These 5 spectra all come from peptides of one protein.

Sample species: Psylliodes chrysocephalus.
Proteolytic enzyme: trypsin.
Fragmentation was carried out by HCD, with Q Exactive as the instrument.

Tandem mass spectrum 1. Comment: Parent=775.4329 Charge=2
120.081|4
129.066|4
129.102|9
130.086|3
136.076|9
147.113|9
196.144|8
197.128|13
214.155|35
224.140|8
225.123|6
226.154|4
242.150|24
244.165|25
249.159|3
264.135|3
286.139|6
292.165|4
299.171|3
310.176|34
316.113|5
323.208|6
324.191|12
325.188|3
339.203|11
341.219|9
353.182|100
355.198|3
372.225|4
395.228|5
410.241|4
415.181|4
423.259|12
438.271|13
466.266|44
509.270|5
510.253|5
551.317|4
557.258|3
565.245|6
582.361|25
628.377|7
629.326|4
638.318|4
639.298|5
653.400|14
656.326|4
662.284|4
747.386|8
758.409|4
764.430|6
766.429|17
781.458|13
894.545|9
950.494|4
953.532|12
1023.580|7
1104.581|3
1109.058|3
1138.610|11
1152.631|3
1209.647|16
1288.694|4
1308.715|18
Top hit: QIVADEIQAPLQPK, probability 0.99
Annotated peaks: {"y1": 147.11, "y2": 244.17, "y3": 372.23, "y5": 582.36, "y6": 653.40, "y7": 781.46, "y8": 894.55, "y9": 1023.58, "y10": 1138.61, "y11": 1209.65, "y12": 1308.72, "b2": 242.15, "b3": 341.22, "b6": 656.33, "y1-H2O": 129.10, "y1-NH3": 130.09, "y2-H2O": 226.15, "y3-NH3": 355.20, "y7-NH3": 764.43, "b2-H2O": 224.14, "b2-NH3": 225.12, "b3-H2O": 323.21, "b3-NH3": 324.19, "b4-NH3": 395.23, "b5-H2O": 509.27, "b5-NH3": 510.25, "b6-H2O": 638.32, "b6-NH3": 639.30, "b9-H2O": 950.49, "b12-H2O": 1288.69, "a2": 214.16, "precursor-H2O++": 766.43, "int VAD": 286.14, "int ADE": 316.11, "int PLQ": 339.20, "int IQAP": 410.24, "int VADE": 415.18}

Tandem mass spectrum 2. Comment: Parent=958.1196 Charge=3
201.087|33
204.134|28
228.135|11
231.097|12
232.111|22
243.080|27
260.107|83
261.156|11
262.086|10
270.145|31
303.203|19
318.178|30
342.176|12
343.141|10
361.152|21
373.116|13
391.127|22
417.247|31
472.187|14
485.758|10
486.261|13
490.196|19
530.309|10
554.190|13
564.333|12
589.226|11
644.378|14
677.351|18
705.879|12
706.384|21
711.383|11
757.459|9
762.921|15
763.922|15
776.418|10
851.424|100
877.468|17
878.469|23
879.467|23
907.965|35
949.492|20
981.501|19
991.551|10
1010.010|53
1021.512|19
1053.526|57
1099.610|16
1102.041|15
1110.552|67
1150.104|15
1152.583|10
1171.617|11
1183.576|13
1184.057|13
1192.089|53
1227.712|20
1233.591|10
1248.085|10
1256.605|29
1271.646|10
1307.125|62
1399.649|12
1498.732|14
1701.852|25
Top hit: VC[Carbamidomethyl]TEYNSGFLPQSRPDYFFFNVGK, probability 0.99
Annotated peaks: {"y2": 204.13, "y3": 303.20, "y4": 417.25, "y6": 711.38, "y8": 1021.51, "y10": 1233.59, "y14": 1701.85, "y14++": 851.42, "y15++": 907.97, "y16++": 981.50, "y17++": 1010.01, "y18++": 1053.53, "y19++": 1110.55, "y20++": 1192.09, "y21++": 1256.61, "y22++": 1307.13, "b2": 260.11, "b3": 361.15, "b4": 490.20, "y19-NH3++": 1102.04, "y20-NH3++": 1183.58, "y21-NH3++": 1248.09, "b3-H2O": 343.14, "b4-H2O": 472.19, "a2": 232.11, "int TE": 231.10, "int C[Carbamidomethyl]T": 262.09, "int C[Carbamidomethyl]TE-H2O": 373.12, "int C[Carbamidomethyl]TE": 391.13, "int C[Carbamidomethyl]TEY": 554.19}

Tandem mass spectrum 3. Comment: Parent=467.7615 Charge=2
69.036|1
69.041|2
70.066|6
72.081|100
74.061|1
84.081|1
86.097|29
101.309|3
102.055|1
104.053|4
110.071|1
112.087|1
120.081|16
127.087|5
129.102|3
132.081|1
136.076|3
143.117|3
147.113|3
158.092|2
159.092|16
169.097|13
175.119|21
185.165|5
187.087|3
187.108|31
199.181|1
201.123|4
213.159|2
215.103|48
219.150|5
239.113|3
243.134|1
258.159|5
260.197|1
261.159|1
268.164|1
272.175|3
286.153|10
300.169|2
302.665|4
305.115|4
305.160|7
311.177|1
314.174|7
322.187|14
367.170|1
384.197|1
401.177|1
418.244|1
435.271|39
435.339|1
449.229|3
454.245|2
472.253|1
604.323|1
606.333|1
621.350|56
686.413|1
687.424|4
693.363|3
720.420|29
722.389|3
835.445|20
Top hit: VDVWIFR, probability 0.99
Annotated peaks: {"y1": 175.12, "y2": 322.19, "y3": 435.27, "y4": 621.35, "y4++": 311.18, "y5": 720.42, "y6": 835.45, "b2": 215.10, "b3": 314.17, "y1-NH3": 158.09, "y2-NH3": 305.16, "y3-NH3": 418.24, "y4-NH3": 604.32, "y4-NH3++": 302.67, "a2": 187.11, "int VW-CO": 258.16, "int IF": 261.16, "int WI-CO": 272.18, "int VW": 286.15, "int WI": 300.17, "V immonium": 72.08, "L/I immonium": 86.10, "R-NH3 immonium": 112.09, "F immonium": 120.08, "W immonium": 159.09}

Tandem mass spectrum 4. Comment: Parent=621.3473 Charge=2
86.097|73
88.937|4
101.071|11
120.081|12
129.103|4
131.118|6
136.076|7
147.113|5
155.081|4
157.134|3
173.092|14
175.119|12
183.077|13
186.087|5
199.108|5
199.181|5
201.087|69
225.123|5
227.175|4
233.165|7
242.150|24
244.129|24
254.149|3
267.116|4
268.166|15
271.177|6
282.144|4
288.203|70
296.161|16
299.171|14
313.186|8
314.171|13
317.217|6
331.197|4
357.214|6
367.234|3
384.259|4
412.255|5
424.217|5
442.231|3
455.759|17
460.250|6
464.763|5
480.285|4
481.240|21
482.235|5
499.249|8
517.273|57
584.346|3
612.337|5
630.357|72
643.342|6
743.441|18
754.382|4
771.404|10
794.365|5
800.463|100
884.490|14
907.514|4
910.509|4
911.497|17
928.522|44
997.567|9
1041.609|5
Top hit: EAIQGILGGDLR, probability 0.99
Annotated peaks: {"y1": 175.12, "y2": 288.20, "y4": 460.25, "y5": 517.27, "y6": 630.36, "y7": 743.44, "y8": 800.46, "y9": 928.52, "y9++": 464.76, "y10": 1041.61, "b2": 201.09, "b3": 314.17, "b4": 442.23, "b5": 499.25, "b6": 612.34, "y2-NH3": 271.18, "y9-H2O": 910.51, "y9-NH3": 911.50, "y9-H2O++": 455.76, "b2-H2O": 183.08, "b3-H2O": 296.16, "b4-H2O": 424.22, "b5-H2O": 481.24, "a2": 173.09, "int QG": 186.09, "int IL-CO": 199.18, "int IL": 227.18, "int IQ": 242.15, "int IQG": 299.17, "int AIQ": 313.19, "int IQGI": 412.26, "L/I immonium": 86.10, "Q immonium": 101.07}

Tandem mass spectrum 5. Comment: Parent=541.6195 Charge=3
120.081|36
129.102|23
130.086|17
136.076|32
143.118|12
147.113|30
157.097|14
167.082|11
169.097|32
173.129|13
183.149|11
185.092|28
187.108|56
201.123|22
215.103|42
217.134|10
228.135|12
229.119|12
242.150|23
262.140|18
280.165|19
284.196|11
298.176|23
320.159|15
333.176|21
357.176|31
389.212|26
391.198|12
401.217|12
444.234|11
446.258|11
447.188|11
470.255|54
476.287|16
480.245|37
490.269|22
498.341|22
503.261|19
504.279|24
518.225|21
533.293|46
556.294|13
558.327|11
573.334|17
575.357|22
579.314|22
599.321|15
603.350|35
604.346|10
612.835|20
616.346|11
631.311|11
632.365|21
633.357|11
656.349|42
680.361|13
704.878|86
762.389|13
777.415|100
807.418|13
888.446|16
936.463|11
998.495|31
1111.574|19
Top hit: QFINIAEDLVGFEK, probability 0.98
Annotated peaks: {"y1": 147.11, "y4": 480.25, "y5": 579.31, "y7": 807.42, "y8": 936.46, "b4": 503.26, "b5": 616.35, "y1-H2O": 129.10, "y1-NH3": 130.09, "b5-NH3": 599.32, "F immonium": 120.08}

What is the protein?
Pesticidal crystal protein domain-containing protein (PSYICH_LOCUS13153, A0A9P0D2R2).

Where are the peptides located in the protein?
VCTEYNSGFLPQSRPDYFFFNVGK (18-41), EAIQGILGGDLR (176-187), QFINIAEDLVGFEK (212-225), QIVADEIQAPLQPK (374-387), VDVWIFR (399-405).

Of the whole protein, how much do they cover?
Of 520 residues, they cover 71 (14%).